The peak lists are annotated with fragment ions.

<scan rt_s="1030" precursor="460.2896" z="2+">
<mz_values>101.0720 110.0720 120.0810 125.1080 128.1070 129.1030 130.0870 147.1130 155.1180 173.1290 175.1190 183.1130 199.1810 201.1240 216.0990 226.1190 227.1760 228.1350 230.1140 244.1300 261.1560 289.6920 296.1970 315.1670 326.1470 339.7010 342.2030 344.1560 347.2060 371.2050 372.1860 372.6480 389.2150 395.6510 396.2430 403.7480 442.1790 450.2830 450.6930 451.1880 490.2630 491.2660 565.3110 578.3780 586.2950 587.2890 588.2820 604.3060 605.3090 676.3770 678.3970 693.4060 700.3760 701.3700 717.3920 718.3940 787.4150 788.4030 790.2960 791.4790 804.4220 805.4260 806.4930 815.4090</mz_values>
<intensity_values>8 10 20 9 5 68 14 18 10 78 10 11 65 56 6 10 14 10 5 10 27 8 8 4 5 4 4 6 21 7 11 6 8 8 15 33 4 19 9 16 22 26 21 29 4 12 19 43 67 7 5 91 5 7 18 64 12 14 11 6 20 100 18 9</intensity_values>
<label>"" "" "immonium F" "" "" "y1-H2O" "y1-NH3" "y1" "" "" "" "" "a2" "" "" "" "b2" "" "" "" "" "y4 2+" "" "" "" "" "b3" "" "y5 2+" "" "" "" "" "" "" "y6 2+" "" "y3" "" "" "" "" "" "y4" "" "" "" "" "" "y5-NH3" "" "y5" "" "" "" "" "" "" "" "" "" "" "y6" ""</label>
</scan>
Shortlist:
#1 LLDKFRK	95%
PTMs: none
Formula: C43H74N12O10
Precursor mass error: -0.5 ppm
Matched intensity: 33%
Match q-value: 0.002
Observed mass: 918.565 Da

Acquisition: Protease for the digest: trypsin. Measurements were performed with Q Exactive HF-X as the instrument.